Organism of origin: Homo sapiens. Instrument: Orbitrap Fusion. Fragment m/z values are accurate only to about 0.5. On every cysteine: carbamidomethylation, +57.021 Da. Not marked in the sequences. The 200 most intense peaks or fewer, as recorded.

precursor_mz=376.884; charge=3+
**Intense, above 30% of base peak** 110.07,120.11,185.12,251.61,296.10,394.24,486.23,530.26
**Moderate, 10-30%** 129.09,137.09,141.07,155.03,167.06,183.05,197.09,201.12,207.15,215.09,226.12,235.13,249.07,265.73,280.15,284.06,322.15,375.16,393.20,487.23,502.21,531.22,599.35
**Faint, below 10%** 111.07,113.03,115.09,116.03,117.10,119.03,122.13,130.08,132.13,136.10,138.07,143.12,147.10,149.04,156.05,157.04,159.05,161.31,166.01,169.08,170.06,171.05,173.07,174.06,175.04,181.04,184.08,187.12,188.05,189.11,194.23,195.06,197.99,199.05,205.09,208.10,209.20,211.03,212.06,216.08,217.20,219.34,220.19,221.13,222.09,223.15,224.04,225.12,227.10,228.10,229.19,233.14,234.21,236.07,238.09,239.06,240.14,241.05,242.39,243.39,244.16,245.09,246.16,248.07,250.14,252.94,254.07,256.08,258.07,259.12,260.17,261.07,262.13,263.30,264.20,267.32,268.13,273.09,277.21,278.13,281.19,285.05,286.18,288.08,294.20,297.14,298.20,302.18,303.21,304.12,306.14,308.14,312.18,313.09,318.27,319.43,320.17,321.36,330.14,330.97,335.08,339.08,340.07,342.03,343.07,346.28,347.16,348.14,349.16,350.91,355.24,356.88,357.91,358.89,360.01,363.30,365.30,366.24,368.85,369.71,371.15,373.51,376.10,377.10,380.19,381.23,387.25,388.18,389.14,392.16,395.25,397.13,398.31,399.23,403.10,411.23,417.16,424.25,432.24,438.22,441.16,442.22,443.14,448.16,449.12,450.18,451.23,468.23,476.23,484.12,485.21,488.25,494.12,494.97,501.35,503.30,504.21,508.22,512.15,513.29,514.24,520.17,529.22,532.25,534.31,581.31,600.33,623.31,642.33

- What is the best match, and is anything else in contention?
  R[Label:13C(6)15N(4)]EPHISTLR[Label:13C(6)15N(4)]
Estimated probability: 0.99

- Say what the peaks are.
  immonium H	110.07
y1-H2O	167.06
y1	185.12
b3++	197.09
b4++	265.73
b2-H2O or b7+++	278.13
y2-H2O	280.15
b2	296.10
b5++	322.15
b3	393.20
y3	399.23
y4	486.23
y4 M+1	487.23
b4	530.26
b4 M+1	531.22
y5	599.35
y5 M+1	600.33

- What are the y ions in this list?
  y1, y3, y4 and y5.

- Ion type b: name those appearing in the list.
  b2, b3, b4 and b5.

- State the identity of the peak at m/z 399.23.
  The identity of the m/z 399.23 peak is y3: the last 3 residues (TLR), charge 1+.